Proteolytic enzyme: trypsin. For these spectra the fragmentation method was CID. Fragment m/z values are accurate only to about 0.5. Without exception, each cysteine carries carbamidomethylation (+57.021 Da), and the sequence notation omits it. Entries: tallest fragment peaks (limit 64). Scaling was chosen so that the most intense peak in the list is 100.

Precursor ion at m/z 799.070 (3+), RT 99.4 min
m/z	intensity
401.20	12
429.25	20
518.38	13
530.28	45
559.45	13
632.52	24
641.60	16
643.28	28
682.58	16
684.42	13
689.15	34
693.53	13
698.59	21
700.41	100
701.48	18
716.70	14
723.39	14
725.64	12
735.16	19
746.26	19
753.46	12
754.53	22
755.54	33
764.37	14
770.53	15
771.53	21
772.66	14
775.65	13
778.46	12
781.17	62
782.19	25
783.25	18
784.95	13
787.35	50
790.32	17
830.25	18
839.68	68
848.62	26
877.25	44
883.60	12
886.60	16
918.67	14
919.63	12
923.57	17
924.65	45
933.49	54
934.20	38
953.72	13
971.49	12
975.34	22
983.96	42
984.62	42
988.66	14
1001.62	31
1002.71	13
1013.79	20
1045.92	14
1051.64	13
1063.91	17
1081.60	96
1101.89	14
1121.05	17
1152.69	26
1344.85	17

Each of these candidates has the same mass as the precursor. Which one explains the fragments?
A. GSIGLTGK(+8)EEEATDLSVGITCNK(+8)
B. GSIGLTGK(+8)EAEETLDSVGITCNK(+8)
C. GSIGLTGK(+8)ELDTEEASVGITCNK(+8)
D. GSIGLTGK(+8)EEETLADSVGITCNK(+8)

Choose B, GSIGLTGK(+8)EAEETLDSVGITCNK(+8).

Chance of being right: 99%
Marked peaks:
m/z 429.25: y3
m/z 530.28: y4
m/z 632.52: b13-H2O²⁺
m/z 641.60: b13²⁺
m/z 643.28: y5
m/z 700.41: y6
m/z 701.48: y6 iso1
m/z 755.54: b15²⁺
m/z 839.68: b17-H2O²⁺
m/z 848.62: b17²⁺
m/z 877.25: b18²⁺
m/z 886.60: y8
m/z 924.65: b19-H2O²⁺
m/z 933.49: b19²⁺
m/z 934.20: y17²⁺
m/z 983.96: b20²⁺
m/z 984.62: y18²⁺
m/z 1001.62: y9
m/z 1002.71: y9 iso1
m/z 1051.64: b11
m/z 1121.05: b22²⁺